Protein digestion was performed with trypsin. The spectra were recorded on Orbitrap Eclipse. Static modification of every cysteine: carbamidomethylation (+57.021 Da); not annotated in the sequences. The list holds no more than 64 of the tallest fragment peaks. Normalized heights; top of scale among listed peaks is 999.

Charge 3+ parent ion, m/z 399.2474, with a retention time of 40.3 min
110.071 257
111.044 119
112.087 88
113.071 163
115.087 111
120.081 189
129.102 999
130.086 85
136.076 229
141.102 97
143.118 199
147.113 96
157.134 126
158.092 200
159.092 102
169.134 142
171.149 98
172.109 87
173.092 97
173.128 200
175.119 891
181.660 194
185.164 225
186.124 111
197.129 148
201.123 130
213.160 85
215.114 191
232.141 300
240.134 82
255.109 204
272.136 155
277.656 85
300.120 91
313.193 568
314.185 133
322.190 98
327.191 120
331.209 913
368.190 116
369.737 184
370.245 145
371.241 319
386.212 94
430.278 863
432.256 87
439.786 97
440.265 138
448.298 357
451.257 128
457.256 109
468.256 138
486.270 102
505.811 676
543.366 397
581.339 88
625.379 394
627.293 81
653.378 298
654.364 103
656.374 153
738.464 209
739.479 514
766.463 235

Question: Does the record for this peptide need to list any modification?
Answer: No, none.

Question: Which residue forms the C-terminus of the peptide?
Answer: That is arginine (R).

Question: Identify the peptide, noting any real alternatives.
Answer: GKDRPVLVVGR
Confidence: 0.99
Runners-up: none close

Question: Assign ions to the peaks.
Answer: 112.087 -> immonium R-NH3; 158.092 -> y1-NH3; 169.134 -> internal-PV-CO; 175.119 -> y1; 185.164 -> internal-VL-CO; 186.124 -> b2; 197.129 -> internal-PV; 213.160 -> internal-VL; 215.114 -> y2-NH3; 232.141 -> y2; 272.136 -> internal-DR; 277.656 -> b5++; 314.185 -> y3-NH3; 327.191 -> b6++; 331.209 -> y3; 370.245 -> y7++; 430.278 -> y4; 439.786 -> y8-NH3++; 448.298 -> y8++; 457.256 -> b4; 468.256 -> internal-DRPV; 505.811 -> y9++; 543.366 -> y5; 625.379 -> a6; 653.378 -> b6; 738.464 -> a7; 739.479 -> y7; 766.463 -> b7

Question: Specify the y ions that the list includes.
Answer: y1, y2, y3, y4, y5, y7, y8 and y9.

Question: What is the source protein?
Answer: Conserved protein (Rv2405, P71738), residues 101 to 111.